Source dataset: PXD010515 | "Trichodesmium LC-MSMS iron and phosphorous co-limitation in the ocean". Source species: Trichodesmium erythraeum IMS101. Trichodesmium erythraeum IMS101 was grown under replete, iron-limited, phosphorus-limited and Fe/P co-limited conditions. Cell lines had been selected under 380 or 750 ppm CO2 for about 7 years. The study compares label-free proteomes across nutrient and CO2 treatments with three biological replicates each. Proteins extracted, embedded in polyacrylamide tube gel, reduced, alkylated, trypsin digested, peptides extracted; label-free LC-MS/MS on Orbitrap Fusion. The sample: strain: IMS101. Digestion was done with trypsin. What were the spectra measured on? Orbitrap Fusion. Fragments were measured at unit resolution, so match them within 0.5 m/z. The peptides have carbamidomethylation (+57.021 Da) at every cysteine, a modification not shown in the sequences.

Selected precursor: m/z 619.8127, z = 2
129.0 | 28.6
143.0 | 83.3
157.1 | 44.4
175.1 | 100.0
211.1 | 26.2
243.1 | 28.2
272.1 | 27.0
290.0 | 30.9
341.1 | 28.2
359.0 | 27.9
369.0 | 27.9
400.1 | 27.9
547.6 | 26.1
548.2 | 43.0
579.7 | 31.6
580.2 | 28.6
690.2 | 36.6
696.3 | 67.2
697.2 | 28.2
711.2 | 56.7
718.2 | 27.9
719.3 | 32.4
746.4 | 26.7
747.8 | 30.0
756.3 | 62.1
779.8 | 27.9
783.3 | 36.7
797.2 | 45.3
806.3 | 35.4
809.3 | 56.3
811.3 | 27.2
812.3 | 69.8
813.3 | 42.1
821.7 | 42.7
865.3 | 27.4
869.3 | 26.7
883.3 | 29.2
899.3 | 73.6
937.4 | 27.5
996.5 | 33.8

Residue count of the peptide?
Residues: 11.

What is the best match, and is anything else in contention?
ELLATGFMSNR, secure

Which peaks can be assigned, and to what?
157.1 (y1-H2O), 175.1 (y1), 243.1 (b2), 272.1 (y2-NH3), 359.0 (y3-NH3), 711.2 (y6), 812.3 (y7), 813.3 (y7 isotope), 865.3 (y8-H2O), 883.3 (y8), 996.5 (y9)

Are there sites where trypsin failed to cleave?
No, none.

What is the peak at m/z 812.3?
The annotation at m/z 812.3 is y7, which stands for the last 7 residues (TGFMSNR), charge 1+.

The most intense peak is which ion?
m/z 175.1, ion y1, the last residue (R), charge 1+.